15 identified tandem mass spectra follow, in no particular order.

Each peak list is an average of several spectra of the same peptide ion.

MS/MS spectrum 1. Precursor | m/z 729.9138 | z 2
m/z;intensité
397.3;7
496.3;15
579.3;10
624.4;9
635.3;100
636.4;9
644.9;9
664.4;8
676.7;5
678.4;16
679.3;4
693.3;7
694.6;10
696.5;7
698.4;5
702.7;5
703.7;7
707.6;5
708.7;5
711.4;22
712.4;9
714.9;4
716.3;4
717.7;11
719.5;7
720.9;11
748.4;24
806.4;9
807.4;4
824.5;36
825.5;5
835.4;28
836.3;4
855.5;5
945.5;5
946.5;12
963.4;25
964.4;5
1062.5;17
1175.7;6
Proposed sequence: AVLLVQSLPDFEK
How sure: 0.99
Mods: none
Stretches of unproven order: P9-K13
What each peak is:
- 635.3: y5
- 824.5: b8
- 835.4: y7
- 963.4: y8
- 748.4: y6
- 711.4: b7
- 1062.5: y9
- 496.3: b5
- 946.5: y8-NH3
- 720.9: prec-H2O(2+)
- 694.6: y12(2+)
- 579.3: y10-H2O(2+)
- 806.4: b8-H2O
- 624.4: b6
- 636.4: y5 isotope
- 644.9: y11(2+)
- 712.4: b7 isotope
- 397.3: b4
- 1175.7: y10
- 825.5: b8 isotope
- 964.4: y8 isotope
- 945.5: y8-H2O
- 836.3: y7 isotope

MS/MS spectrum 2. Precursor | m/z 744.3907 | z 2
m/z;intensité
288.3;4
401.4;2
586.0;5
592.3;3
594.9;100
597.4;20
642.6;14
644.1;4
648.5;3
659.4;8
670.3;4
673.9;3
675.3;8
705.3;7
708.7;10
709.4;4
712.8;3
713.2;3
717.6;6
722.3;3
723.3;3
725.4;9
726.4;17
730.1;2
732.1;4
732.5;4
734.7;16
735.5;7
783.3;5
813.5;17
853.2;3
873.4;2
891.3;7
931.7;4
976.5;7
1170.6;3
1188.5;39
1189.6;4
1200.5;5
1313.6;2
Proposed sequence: GLEPDYSEPVILR
How sure: 0.99
Mods: none
Stretches of unproven order: G1-L2, P4-D5, P9-V10
What each peak is:
- 594.9: y10(2+)
- 1188.5: y10
- 597.4: y5
- 726.4: y6
- 813.5: y7
- 675.3: b6
- 659.4: y11(2+)
- 891.3: b8
- 976.5: y8
- 1200.5: b11
- 1189.6: y10 isotope
- 709.4: y6-NH3
- 288.3: y2
- 1170.6: y10-H2O
- 873.4: b8-H2O
- 401.4: y3
- 1313.6: b12

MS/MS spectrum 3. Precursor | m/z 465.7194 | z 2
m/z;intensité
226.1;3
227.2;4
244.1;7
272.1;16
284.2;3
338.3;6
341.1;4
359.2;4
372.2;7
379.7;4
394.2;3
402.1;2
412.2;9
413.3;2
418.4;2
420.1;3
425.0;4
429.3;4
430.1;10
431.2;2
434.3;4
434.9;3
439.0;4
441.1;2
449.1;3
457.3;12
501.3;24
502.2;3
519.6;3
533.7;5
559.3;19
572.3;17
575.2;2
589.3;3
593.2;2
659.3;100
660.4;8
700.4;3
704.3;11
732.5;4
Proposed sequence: DGVSAYYR
How sure: 0.99
Mods: none
Stretches of unproven order: D1-G2, Y7-R8
What each peak is:
- 659.3: y5
- 501.3: y3
- 572.3: y4
- 272.1: b3
- 430.1: b5
- 412.2: b5-H2O
- 660.4: y5 isotope
- 244.1: a3
- 338.3: y2
- 359.2: b4
- 379.7: y6(2+)
- 341.1: b4-H2O
- 502.2: y3 isotope
- 413.3: b5-H2O isotope
- 593.2: b6
- 575.2: b6-H2O
- 431.2: b5 isotope

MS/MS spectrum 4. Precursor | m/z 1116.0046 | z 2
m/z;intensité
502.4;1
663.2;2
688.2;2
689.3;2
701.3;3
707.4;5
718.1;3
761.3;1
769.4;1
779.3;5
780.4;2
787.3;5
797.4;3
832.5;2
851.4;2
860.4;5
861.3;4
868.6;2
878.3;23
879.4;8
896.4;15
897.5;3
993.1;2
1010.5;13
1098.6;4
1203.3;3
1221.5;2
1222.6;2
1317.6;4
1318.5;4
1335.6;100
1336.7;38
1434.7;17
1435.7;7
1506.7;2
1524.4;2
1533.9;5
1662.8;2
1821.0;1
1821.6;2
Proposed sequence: C[+57.0215]SYGTEVVPEVSTDGTETATK
How sure: 0.90
Mods: carbamidomethylation on C1
Stretches of unproven order: C1-E6, P9-V11, S12-D14, G15-K21
What each peak is:
- 1335.6: y13
- 1336.7: y13 isotope
- 878.3: b8-H2O
- 1434.7: y14
- 896.4: b8
- 1010.5: y10
- 879.4: b8-H2O isotope
- 1435.7: y14 isotope
- 707.4: y7
- 779.3: b7-H2O
- 1533.9: y15
- 1317.6: y13-H2O
- 1318.5: y13-H2O isotope
- 897.5: b8 isotope
- 797.4: b7
- 718.1: y14(2+)
- 780.4: b7-H2O isotope
- 1506.7: b14-H2O
- 769.4: a7

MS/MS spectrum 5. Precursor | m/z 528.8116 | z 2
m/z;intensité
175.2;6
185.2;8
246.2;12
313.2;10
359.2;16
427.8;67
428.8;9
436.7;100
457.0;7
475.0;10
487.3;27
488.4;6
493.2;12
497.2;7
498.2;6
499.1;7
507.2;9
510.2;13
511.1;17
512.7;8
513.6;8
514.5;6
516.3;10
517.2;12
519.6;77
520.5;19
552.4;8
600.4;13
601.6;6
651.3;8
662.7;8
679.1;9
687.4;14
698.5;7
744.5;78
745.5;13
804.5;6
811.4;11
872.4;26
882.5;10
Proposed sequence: AIQGSIQLAR
How sure: 0.99
Mods: none
Stretches of unproven order: none
What each peak is:
- 436.7: y8(2+)
- 744.5: y7
- 519.6: prec-H2O(2+)
- 427.8: y8-H2O(2+)
- 487.3: y4
- 872.4: y8
- 359.2: y3
- 687.4: y6
- 600.4: y5
- 745.5: y7 isotope
- 493.2: y9(2+)
- 246.2: y2
- 811.4: b8
- 313.2: b3
- 882.5: b9
- 185.2: b2
- 552.4: b6-H2O
- 698.5: b7
- 175.2: y1
- 601.6: y5 isotope
- 488.4: y4 isotope

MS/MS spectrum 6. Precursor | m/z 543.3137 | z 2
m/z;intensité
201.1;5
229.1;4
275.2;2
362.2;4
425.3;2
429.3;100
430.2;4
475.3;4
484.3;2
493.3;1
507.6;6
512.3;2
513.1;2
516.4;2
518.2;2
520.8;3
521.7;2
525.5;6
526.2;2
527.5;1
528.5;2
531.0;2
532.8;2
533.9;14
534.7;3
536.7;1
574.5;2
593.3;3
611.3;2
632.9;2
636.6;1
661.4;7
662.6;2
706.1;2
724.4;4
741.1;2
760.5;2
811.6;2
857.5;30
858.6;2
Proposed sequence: DLPVSVISAGK
How sure: 0.99
Mods: none
Stretches of unproven order: D1-L2, P3-V4, A9-K11
What each peak is:
- 429.3: y9(2+)
- 857.5: y9
- 533.9: prec-H2O(2+)
- 661.4: y7
- 201.1: a2
- 362.2: y4
- 229.1: b2
- 724.4: b7
- 475.3: y5
- 593.3: b6-H2O
- 512.3: b5
- 662.6: y7 isotope
- 425.3: b4
- 574.5: y6
- 858.6: y9 isotope
- 275.2: y3

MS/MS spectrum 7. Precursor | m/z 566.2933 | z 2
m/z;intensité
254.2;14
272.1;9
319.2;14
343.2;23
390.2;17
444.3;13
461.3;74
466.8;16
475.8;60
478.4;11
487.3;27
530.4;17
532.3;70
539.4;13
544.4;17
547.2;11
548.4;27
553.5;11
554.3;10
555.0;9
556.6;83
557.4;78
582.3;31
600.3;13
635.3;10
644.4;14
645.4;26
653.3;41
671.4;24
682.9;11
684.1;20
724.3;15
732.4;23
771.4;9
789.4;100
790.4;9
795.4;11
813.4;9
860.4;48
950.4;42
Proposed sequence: ASIAGSIAAAHY
How sure: 0.99
Mods: none
Stretches of unproven order: A1-I3
What each peak is:
- 789.4: y8
- 461.3: y4
- 532.3: y5
- 475.8: b11(2+)
- 860.4: y9
- 950.4: b11
- 653.3: b8-H2O
- 582.3: b7-H2O
- 487.3: b6
- 645.4: y6
- 671.4: b8
- 732.4: y7
- 343.2: b4
- 390.2: y3
- 319.2: y2
- 254.2: b3-H2O
- 600.3: b7
- 795.4: b10-H2O
- 771.4: y8-H2O
- 272.1: b3
- 790.4: y8 isotope
- 813.4: b10

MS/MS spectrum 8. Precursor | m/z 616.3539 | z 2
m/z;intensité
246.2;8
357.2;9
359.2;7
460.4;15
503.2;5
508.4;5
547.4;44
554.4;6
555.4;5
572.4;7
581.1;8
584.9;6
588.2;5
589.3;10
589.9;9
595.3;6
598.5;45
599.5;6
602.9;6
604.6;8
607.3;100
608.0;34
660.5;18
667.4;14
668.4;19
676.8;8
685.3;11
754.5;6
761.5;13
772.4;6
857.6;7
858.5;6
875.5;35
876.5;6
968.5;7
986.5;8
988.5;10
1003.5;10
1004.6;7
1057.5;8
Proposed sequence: GSVINTISTLAR
How sure: 0.99
Mods: none
Stretches of unproven order: G1-V3
What each peak is:
- 607.3: prec-H2O(2+)
- 547.4: y5
- 875.5: y8
- 668.4: b7-NH3
- 660.5: y6
- 460.4: y4
- 667.4: b7-H2O
- 761.5: y7
- 685.3: b7
- 988.5: y9
- 357.2: b4
- 986.5: b10
- 1057.5: b11
- 246.2: y2
- 359.2: y3
- 857.6: y8-H2O
- 572.4: b6
- 968.5: b10-H2O
- 876.5: y8 isotope
- 754.5: b8-H2O
- 554.4: b6-H2O
- 772.4: b8

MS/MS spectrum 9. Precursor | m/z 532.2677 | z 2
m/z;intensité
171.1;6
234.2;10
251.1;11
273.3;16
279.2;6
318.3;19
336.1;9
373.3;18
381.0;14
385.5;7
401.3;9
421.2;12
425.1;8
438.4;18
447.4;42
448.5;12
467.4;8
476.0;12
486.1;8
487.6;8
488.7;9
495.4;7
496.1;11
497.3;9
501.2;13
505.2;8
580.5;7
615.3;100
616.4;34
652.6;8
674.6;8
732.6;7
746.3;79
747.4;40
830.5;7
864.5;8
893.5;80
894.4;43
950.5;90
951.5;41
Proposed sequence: IGFMSFFSK
How sure: 0.99
Mods: none
Stretches of unproven order: S5-F7, S8-K9
What each peak is:
- 615.3: y5
- 950.5: y8
- 893.5: y7
- 746.3: y6
- 894.4: y7 isotope
- 447.4: y7(2+)
- 951.5: y8 isotope
- 747.4: y6 isotope
- 616.4: y5 isotope
- 318.3: b3
- 438.4: y7-H2O(2+)
- 476.0: y8(2+)
- 234.2: y2
- 830.5: b7
- 171.1: b2

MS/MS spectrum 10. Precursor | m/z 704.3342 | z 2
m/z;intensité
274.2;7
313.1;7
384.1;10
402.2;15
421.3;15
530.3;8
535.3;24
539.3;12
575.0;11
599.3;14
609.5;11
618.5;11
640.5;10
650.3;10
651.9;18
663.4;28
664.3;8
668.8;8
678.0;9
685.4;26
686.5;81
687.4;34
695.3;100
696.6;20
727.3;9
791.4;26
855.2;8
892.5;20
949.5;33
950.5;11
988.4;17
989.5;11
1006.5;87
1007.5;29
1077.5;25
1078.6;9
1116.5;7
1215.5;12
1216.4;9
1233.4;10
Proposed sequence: GDSAAGGTQQNFVR
How sure: 0.99
Mods: none
Stretches of unproven order: G1-D2, V13-R14
What each peak is:
- 695.3: prec-H2O(2+)
- 1006.5: y9
- 949.5: y8
- 1007.5: y9 isotope
- 663.4: y5
- 791.4: y6
- 1077.5: y10
- 535.3: y4
- 892.5: y7
- 402.2: b5
- 421.3: y3
- 599.3: b8-H2O
- 539.3: y10(2+)
- 1215.5: b13-H2O
- 950.5: y8 isotope
- 609.5: y12-H2O(2+)
- 618.5: y12(2+)
- 575.0: y11(2+)
- 384.1: b5-H2O
- 1078.6: y10 isotope
- 1216.4: b13-H2O isotope
- 727.3: b9-H2O
- 664.3: y5 isotope
- 530.3: y10-H2O(2+)
- 274.2: y2
- 313.1: b4-H2O
- 1116.5: b12-H2O

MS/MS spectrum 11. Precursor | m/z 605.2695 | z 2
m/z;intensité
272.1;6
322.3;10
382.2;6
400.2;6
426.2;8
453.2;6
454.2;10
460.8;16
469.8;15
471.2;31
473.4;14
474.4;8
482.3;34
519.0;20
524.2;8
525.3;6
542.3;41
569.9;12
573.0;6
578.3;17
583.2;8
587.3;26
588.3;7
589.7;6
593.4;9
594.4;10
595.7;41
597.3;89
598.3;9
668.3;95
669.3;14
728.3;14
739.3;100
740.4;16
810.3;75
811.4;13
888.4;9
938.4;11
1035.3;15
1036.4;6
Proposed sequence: GDVQAAADC[+57.0215]FR
How sure: 0.99
Mods: carbamidomethylation on C9
Stretches of unproven order: G1-V3
What each peak is:
- 739.3: y6
- 668.3: y5
- 597.3: y4
- 810.3: y7
- 542.3: b6
- 482.3: y3
- 471.2: b5
- 740.4: y6 isotope
- 460.8: y8-H2O(2+)
- 469.8: y8(2+)
- 1035.3: b10
- 669.3: y5 isotope
- 728.3: b8
- 811.4: y7 isotope
- 938.4: y8
- 322.3: y2
- 454.2: b5-NH3
- 888.4: b9
- 598.3: y4 isotope
- 524.2: b6-H2O
- 453.2: b5-H2O
- 400.2: b4
- 382.2: b4-H2O
- 1036.4: b10 isotope
- 272.1: b3

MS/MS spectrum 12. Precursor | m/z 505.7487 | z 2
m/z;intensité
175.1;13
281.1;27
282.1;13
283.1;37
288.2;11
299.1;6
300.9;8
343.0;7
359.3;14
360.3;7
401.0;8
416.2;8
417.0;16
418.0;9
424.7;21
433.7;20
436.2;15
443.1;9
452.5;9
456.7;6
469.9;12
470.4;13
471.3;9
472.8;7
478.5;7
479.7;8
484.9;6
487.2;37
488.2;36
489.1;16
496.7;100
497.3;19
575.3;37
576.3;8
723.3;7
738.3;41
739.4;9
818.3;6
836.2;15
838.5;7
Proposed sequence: GSQYSEAIR
How sure: 0.99
Mods: none
Stretches of unproven order: G1-S2, S5-E6
What each peak is:
- 496.7: prec-H2O(2+)
- 738.3: y6
- 575.3: y5
- 424.7: y7-H2O(2+)
- 433.7: y7(2+)
- 436.2: b4
- 359.3: y3
- 175.1: y1
- 288.2: y2
- 739.4: y6 isotope
- 576.3: y5 isotope
- 723.3: b7
- 818.3: b8-H2O

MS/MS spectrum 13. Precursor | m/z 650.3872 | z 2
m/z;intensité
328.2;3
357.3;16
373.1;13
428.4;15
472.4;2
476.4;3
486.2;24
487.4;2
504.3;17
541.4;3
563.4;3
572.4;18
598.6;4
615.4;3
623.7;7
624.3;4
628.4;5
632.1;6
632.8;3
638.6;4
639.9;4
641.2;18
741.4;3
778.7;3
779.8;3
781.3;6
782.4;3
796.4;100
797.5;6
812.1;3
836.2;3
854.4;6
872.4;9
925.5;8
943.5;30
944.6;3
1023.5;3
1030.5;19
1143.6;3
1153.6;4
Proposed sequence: GVLSFPASIAPIK
How sure: 0.99
Mods: none
Stretches of unproven order: G1-V2, S4-F5, P6-A7, A10-I12
What each peak is:
- 796.4: y8
- 943.5: y9 or b10
- 486.2: b5-H2O
- 1030.5: y10
- 572.4: y11(2+)
- 641.2: prec-H2O(2+)
- 504.3: b5
- 357.3: y3 or b4
- 428.4: y4
- 872.4: b9
- 925.5: b10-H2O or y9-H2O
- 797.5: y8 isotope
- 854.4: b9-H2O
- 628.4: y6
- 1153.6: b12
- 541.4: y5
- 476.4: a5
- 741.4: b8-H2O
- 1143.6: y11
- 487.4: b5-H2O isotope

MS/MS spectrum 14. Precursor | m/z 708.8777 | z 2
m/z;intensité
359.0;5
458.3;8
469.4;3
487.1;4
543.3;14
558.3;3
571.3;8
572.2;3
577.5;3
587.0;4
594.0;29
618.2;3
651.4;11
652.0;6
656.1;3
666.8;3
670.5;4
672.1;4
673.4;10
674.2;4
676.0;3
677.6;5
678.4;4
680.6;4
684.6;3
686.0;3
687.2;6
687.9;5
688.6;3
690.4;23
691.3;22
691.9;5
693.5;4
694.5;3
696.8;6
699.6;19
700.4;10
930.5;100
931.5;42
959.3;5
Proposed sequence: DDAGKPYVLPSVR
How sure: 0.99
Mods: none
Stretches of unproven order: P6-Y7, P10-R13
What each peak is:
- 930.5: y8
- 931.5: y8 isotope
- 594.0: y11(2+)
- 699.6: prec-H2O(2+)
- 651.4: y12(2+)
- 571.3: y5
- 458.3: y4
- 359.0: b4
- 959.3: b9
- 487.1: b5
- 670.5: y6
- 558.3: y10(2+)
- 572.2: y5 isotope

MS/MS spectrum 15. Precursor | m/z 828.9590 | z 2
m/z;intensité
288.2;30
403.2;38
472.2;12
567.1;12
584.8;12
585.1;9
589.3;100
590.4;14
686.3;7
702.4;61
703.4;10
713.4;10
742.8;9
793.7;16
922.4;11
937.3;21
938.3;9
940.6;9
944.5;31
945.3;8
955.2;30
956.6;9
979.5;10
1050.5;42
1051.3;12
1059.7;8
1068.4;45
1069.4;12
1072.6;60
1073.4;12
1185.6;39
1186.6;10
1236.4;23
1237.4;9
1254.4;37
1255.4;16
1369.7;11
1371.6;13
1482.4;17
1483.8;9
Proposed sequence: ATLWIQELLWDLR
How sure: 0.99
Mods: none
Stretches of unproven order: E7-L8, L12-R13
What each peak is:
- 589.3: y4
- 702.4: y5
- 1072.6: y8
- 1068.4: b9
- 1050.5: b9-H2O
- 1185.6: y9
- 403.2: y3
- 944.5: y7
- 288.2: y2
- 793.7: y12(2+)
- 590.4: y4 isotope
- 1371.6: y10
- 1073.4: y8 isotope
- 472.2: b4
- 1051.3: b9-H2O isotope
- 1069.4: b9 isotope
- 1369.7: b11
- 703.4: y5 isotope
- 713.4: b6
- 1186.6: y9 isotope
- 742.8: y11(2+)
- 686.3: y10(2+)

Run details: Material from Schizosaccharomyces pombe was analysed. Precursor fragmentation: CID. Expect fragment mass errors of up to 0.5 m/z.